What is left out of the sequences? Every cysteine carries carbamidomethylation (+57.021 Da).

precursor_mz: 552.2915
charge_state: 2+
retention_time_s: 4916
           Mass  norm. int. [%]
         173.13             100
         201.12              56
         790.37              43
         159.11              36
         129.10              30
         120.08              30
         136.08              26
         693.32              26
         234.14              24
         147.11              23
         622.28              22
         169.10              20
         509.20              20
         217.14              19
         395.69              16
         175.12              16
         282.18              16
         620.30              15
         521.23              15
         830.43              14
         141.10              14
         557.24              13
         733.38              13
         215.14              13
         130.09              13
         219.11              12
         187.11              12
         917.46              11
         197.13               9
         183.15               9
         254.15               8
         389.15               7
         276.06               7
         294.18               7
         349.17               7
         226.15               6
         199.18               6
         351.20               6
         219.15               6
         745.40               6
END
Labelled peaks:
y1 +K 147.11
y2 +S 234.14
y3 +D 349.17
y4 +C 509.20
y5 +L 622.28
y6 +A 693.32
y7 +P 790.37
y7 2+ 395.69
b2 +SL 201.12
y1-H2O 129.10
y1-NH3 130.09
a2 173.13
internal PA-CO 141.10
internal PA 169.10
internal CD 276.06
internal LPA 282.18
internal LCD 389.15
internal PALCD 557.24
Possible sequences: {"SLLPALCDSK": "high"}
Mods: only the fixed ones | Chemical formula: C47H82N12O16S | Precursor error: -0.7 ppm | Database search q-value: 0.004 | Organism: Homo sapiens | Cleavage: one end was not made by the enzyme | Order taken from the database: S1-L2

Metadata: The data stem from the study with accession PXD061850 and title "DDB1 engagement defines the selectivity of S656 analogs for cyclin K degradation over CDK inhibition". organism=Homo sapiens. Sample conditions: strain: OCI-AML5; material: cells. The proteins had been digested by trypsin. The measurements used Q Exactive HF as the mass spectrometer and HCD for fragmentation.